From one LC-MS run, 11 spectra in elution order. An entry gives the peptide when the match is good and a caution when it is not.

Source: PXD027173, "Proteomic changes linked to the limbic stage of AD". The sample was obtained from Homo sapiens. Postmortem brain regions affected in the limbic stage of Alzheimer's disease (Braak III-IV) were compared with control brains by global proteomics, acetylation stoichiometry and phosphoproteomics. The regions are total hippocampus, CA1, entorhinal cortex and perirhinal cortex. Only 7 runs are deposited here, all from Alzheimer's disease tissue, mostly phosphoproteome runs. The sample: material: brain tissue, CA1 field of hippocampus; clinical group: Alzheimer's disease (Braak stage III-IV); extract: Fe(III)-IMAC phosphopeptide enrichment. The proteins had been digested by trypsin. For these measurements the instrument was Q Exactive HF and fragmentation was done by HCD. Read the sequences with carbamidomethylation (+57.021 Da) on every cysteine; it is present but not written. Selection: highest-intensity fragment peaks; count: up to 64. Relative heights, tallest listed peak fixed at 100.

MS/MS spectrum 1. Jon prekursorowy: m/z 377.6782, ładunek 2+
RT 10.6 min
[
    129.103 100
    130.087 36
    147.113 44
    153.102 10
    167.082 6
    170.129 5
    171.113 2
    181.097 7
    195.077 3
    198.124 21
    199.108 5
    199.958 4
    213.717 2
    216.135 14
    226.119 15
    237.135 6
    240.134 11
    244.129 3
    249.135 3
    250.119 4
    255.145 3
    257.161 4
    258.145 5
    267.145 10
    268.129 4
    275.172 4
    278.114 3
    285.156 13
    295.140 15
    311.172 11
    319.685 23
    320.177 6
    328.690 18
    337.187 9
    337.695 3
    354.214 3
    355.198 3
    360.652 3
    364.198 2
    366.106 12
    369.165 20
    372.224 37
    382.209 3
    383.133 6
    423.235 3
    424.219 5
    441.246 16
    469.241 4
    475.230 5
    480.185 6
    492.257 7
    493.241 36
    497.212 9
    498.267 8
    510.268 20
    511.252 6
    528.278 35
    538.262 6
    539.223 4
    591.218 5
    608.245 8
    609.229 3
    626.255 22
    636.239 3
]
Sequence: KSS[+79.9663]AGPK 60%
Ions assigned: y1-H2O 129.103, y1 147.113, y4 372.224, y1-NH3 130.087, y6-H3PO4 528.278, y6 626.255, b2-H2O 198.124, precursor-NH3²⁺ 369.165, b6-H3PO4 510.268, precursor-H3PO4²⁺ 328.690, y5-H3PO4 441.246, internal AGP 226.119, b2 216.135, b3-H3PO4 285.156, b3-NH3 366.106, b6 608.245, b3 383.133, b6-NH3 591.218, b2-NH3 199.108, y5 539.223, y6-NH3 609.229, y4-H2O 354.214, y4-NH3 355.198

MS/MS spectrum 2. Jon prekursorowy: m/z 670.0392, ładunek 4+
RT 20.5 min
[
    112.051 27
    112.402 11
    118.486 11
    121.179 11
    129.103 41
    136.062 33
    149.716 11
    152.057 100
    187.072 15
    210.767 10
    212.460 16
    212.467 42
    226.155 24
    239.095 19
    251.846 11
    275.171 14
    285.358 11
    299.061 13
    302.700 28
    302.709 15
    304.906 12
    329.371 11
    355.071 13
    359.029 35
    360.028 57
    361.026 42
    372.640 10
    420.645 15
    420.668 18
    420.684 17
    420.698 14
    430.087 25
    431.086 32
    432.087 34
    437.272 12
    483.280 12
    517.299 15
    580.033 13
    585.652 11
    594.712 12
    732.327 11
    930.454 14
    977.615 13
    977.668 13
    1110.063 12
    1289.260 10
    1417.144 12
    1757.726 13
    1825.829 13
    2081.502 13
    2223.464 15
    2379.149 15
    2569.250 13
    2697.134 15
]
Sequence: ADGSHREDDEDS[+79.9663]KPKPNSDLEAGK 30% or ADGS[+79.9663]HREDDEDSKPKPNSDLEAGK 25%
Ions assigned, assuming the first: y1-H2O 129.103, y5 517.299, b2 187.072, y3 275.171, y9 930.454

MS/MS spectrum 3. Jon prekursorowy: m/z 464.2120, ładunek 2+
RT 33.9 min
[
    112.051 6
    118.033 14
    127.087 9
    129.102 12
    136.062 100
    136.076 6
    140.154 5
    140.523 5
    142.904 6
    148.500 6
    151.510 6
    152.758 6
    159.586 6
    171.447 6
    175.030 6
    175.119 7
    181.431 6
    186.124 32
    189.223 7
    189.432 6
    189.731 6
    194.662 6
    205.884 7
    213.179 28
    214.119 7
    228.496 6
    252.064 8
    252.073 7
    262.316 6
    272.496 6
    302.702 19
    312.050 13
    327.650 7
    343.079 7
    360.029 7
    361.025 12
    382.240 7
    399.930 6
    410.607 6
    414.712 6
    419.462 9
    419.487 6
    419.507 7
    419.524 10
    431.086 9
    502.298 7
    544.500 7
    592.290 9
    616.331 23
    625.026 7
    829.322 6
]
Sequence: no reliable match

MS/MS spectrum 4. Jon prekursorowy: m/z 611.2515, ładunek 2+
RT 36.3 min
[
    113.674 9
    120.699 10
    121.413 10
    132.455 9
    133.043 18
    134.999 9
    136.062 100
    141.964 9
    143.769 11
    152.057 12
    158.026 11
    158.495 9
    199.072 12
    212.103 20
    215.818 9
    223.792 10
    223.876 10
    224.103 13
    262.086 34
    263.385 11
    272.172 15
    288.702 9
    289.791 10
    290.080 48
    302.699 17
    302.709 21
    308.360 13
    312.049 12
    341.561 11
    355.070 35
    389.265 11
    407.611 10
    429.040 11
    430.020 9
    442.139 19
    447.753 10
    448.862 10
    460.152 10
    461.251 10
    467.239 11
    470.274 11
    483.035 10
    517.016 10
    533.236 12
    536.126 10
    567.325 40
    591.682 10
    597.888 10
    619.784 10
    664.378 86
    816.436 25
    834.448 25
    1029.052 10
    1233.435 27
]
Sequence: CETS[+79.9663]PPPTPR 80% or CET[+79.9663]SPPPTPR 15%
Protein match: Liprin-alpha-2 (PPFIA2, O75334) | Protein's organism: Homo sapiens
Ions assigned, assuming the first: y6 664.378, b2 290.080, y5 567.325, a2 262.086, y8-H3PO4 834.448, a1 133.043, y2 272.172, y4 470.274, b4-H3PO4 460.152

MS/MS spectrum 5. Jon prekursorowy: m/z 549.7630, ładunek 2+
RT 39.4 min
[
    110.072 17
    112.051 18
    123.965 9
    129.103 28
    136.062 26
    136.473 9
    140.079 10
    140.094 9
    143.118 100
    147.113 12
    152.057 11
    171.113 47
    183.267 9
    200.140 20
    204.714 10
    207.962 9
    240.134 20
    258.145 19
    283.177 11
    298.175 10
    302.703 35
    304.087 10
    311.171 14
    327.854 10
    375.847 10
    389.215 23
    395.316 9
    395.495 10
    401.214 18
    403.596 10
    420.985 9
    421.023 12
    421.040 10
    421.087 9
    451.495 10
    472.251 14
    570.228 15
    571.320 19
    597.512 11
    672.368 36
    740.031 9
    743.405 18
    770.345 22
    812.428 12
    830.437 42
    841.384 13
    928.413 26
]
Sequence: GLSATVT[+79.9663]GGQK 99%
Modified residues: phosphorylation on T7 | Elemental formula: C42H76N13O19P | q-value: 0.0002 | Protein match: Myelin proteolipid protein (PLP1, P60201) | Protein's organism: Homo sapiens
Ions assigned: a2 143.118, b2 171.113, y9-H3PO4 830.437, y7-H3PO4 672.368, y1-H2O 129.103, y9 928.413, y4 389.215, y7 770.345, b3-H2O 240.134, y6-H3PO4 571.320, b3 258.145, y8-H3PO4 743.405, y5 570.228, b4-H2O 311.171, y5-H3PO4 472.251, y8 841.384, y1 147.113

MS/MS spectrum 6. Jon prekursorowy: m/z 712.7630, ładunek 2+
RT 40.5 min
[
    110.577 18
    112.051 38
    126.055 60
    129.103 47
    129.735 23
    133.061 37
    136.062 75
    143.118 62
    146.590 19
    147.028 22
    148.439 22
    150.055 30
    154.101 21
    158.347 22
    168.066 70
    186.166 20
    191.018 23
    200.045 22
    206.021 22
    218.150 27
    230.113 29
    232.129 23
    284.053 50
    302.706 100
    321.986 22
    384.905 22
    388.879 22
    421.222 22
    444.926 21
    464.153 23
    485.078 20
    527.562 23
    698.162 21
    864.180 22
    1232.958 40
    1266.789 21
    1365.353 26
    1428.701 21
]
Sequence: not identified

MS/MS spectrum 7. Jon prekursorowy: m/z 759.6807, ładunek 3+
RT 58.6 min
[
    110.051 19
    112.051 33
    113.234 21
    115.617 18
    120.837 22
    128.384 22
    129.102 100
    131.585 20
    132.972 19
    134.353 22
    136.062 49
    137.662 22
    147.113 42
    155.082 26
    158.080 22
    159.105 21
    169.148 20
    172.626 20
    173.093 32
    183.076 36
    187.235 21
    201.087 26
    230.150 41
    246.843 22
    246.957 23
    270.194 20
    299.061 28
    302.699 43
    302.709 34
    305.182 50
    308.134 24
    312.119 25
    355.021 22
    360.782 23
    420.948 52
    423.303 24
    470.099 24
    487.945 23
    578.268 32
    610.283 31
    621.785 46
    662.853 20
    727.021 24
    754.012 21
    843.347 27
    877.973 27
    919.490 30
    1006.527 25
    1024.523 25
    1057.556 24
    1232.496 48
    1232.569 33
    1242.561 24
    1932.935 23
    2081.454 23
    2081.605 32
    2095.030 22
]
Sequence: EAETKS[+79.9663]PLVSPSKS[+79.9663]LEEGTK 75% or EAET[+79.9663]KSPLVSPSKS[+79.9663]LEEGTK 5% or EAETKS[+79.9663]PLVSPS[+79.9663]KSLEEGTK 5%
Protein match: Beta-adducin (ADD2, P35612) | Protein's organism: Homo sapiens
Ions assigned, assuming the first: y1-H2O 129.102, y3 305.182, y11²⁺ 621.785, y1 147.113, y2-H2O 230.150, b2-H2O 183.076, y10²⁺ 578.268, a2 173.093, b11²⁺ 610.283, y7 843.347, b2 201.087, b3-H2O 312.119, b10-H3PO4 1024.523, y10-H3PO4 1057.556, y11 1242.561, precursor-H3PO4³⁺ 727.021, precursor-NH3³⁺ 754.012

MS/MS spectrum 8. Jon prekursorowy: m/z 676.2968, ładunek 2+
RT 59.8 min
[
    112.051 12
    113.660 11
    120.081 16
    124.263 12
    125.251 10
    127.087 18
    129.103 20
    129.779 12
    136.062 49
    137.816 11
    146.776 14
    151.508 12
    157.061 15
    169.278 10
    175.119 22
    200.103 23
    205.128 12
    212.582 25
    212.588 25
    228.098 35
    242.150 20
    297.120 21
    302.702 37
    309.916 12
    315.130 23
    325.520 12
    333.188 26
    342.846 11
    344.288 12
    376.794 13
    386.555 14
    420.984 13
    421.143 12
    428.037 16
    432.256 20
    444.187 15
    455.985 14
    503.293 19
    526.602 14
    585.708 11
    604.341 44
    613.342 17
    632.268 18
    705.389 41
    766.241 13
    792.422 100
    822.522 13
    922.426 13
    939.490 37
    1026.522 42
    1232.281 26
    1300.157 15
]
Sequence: SS[+79.9663]ASFSTTAVSAR 50% or S[+79.9663]SASFSTTAVSAR 45%
Protein match: Syntaxin-binding protein 1 (STXBP1, P61764) | Protein's organism: Homo sapiens
Ions assigned, assuming the first: y8 792.422, y6 604.341, y10 1026.522, y7 705.389, y9 939.490, b3-H3PO4 228.098, y3 333.188, b4-H3PO4 315.130, y1 175.119, y4 432.256, y5 503.293, immonium F 120.081, b2-H3PO4 157.061

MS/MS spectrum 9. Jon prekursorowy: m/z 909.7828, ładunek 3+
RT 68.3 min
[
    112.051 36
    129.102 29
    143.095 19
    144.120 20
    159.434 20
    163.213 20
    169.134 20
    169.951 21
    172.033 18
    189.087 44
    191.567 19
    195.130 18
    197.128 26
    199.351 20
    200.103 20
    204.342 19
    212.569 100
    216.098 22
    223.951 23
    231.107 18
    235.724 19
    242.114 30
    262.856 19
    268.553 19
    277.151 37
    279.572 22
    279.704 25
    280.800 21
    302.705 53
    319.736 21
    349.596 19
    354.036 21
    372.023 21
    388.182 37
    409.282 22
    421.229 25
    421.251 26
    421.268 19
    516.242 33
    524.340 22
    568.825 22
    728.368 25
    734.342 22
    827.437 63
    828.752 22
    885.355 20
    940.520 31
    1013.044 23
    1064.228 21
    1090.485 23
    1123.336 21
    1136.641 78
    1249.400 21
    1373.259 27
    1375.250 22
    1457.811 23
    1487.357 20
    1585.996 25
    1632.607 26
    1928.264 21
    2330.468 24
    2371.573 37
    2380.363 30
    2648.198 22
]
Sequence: STAQQELDGKPAS[+79.9663]PTPVIVASHTANK 55% or STAQQELDGKPASPT[+79.9663]PVIVASHTANK 35%
Protein match: Coatomer subunit beta' (COPB2, P35606) | Protein's organism: Homo sapiens
Ions assigned, assuming the first: y11 1136.641, y8 827.437, b2 189.087, b4 388.182, b5 516.242, y9 940.520, b3-H2O 242.114, y1-H2O 129.102, y7 728.368, internal PVIV 409.282, y11²⁺ 568.825

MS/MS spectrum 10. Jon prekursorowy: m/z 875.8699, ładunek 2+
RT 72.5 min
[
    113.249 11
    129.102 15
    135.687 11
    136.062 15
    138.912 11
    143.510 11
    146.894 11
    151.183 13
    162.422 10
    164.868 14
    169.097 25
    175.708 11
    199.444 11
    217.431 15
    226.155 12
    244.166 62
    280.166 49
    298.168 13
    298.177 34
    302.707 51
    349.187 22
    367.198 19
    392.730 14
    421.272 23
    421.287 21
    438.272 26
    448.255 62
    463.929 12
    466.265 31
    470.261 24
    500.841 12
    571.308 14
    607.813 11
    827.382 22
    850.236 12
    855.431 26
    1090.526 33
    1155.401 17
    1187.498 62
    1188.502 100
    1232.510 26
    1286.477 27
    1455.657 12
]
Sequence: unassigned

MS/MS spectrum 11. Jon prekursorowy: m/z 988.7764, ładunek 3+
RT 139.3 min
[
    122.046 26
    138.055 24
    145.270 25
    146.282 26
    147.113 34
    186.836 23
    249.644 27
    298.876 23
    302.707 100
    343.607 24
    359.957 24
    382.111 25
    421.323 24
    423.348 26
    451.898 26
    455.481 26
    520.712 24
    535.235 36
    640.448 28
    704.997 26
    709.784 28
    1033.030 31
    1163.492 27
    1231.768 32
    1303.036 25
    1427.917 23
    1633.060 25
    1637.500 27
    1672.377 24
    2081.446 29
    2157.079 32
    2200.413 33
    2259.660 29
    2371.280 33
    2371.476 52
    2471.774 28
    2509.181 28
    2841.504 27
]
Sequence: no reliable match